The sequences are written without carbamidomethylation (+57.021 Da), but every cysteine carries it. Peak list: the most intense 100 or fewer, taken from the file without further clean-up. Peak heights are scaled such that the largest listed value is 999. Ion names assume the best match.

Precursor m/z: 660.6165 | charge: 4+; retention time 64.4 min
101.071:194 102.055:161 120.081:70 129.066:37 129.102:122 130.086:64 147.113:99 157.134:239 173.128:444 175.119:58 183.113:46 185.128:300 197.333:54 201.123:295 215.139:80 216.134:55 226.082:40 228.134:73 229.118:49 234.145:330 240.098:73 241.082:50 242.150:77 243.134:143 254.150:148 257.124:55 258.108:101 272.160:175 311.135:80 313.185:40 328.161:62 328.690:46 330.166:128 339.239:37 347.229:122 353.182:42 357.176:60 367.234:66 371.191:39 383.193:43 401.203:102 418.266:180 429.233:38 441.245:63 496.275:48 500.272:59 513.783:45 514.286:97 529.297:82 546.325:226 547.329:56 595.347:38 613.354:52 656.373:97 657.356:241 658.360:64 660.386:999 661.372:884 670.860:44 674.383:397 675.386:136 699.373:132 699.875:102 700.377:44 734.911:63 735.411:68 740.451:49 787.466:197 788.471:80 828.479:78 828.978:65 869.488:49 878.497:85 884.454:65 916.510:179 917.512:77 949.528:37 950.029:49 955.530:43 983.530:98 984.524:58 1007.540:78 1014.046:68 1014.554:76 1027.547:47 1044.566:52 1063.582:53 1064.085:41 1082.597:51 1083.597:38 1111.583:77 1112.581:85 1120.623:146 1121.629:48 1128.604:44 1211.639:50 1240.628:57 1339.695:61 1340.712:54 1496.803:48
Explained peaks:
147.113 y1 +K
234.145 y2 +S
347.229 y3 +I
418.266 y4 +A
546.325 y5 +Q
674.383 y6 +Q
787.466 y7 +L
916.510 y8 +E
1044.566 y9 +Q
828.479 y15++
949.528 y17++ +NQ
1014.046 y18++ +E
1063.582 y19++ +V
185.128 b2 +IA
272.160 b3 +S
514.286 b5 +LE
613.354 b6 +V
670.860 b12++
699.373 b13++ +G
1496.803 b14 +V
983.530 b18++
1111.583 b20++ +QQ
129.102 y1-H2O
130.086 y1-NH3
216.134 y2-H2O
201.123 y4-NH3++
529.297 y5-NH3
656.373 y6-H2O
657.356 y6-NH3
328.690 y6-H2O++
1027.547 y9-NH3
513.783 y9-H2O++
254.150 b3-H2O
367.234 b4-H2O
496.275 b5-H2O
157.134 a2
215.139 internal LE-CO
228.134 internal VQ
229.118 internal EV
240.098 internal QE-H2O
242.150 internal LQ
243.134 internal LE
257.124 internal QQ
258.108 internal QE
313.185 internal QAI
328.161 internal QQA
330.166 internal SLE
353.182 internal QEL-H2O
357.176 internal VQE
371.191 internal QEL
401.203 internal ASLE
429.233 internal SLEV
441.245 internal LQQA
101.071 imm. Q
102.055 imm. E
547.329 y5 M+1
658.360 y6-NH3 M+1
675.386 y6 M+1
699.875 b13++ M+1
700.377 b13++ M+2
788.471 y7 M+1
828.978 y15++ M+1
917.512 y8 M+1
950.029 y17++ M+1
1014.554 y18++ M+1
1064.085 y19++ M+1
First choice: IASLEVENQSLRGVVQELQQAISK (99%)
Modifications: none
Chemical formula: C113H195N33O39
Measured neutral mass: 2638.437 Da

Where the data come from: Organism of origin: Homo sapiens. For digestion, trypsin was used. Fragmentation used: HCD.